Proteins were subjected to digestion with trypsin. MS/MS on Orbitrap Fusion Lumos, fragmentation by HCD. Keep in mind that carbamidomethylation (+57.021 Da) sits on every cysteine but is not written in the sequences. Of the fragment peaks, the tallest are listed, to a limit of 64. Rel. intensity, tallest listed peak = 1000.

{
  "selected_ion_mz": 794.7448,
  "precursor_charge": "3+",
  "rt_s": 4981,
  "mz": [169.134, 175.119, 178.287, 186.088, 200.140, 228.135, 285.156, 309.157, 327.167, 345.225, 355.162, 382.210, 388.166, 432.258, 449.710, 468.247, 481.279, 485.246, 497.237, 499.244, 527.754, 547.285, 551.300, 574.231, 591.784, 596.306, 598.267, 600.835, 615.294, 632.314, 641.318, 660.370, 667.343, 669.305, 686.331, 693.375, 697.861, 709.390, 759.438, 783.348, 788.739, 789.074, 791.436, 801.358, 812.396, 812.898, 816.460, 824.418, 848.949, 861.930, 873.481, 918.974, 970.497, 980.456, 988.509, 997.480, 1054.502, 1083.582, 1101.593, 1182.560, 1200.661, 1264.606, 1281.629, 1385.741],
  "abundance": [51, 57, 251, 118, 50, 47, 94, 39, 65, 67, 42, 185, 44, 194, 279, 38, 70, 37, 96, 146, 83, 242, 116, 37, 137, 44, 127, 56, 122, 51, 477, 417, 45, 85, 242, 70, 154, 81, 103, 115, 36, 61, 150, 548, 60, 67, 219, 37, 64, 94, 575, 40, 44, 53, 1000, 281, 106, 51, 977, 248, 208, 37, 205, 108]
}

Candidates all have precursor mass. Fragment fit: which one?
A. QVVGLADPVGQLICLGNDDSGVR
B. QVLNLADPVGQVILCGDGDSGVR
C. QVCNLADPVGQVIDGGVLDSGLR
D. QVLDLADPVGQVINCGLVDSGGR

Result: C, QVCNLADPVGQVIDGGVLDSGLR. Count the b and y ions that match: 2 for A, 2 for B, 26 for C and 2 for D.

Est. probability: 0.99
Annotated peaks:
175.119	y1 +R
345.225	y3 +GL
432.258	y4 +S
547.285	y5 +D
660.370	y6 +L
759.438	y7 +V
816.460	y8 +G
873.481	y9 +G
988.509	y10 +D
1101.593	y11 +I
551.300	y11 2+
1200.661	y12 +V
600.835	y12 2+
1385.741	y14 +GQ
693.375	y14 2+
791.436	y16 2+ +PV
848.949	y17 2+ +D
228.135	b2 +QV
388.166	b3 +C
615.294	b5 +NL
686.331	b6 +A
801.358	b7 +D
997.480	b9 +PV
1054.502	b10 +G
1182.560	b11 +Q
1281.629	b12 +V
970.497	y10-H2O
1083.582	y11-H2O
598.267	b5-NH3
669.305	b6-NH3
783.348	b7-H2O
980.456	b9-NH3
1264.606	b12-NH3
200.140	a2
788.739	prec-H2O 3+
789.074	prec-NH3 3+
186.088	int(GQ)
285.156	int(VGQ)
382.210	int(PVGQ)
481.279	int(PVGQV)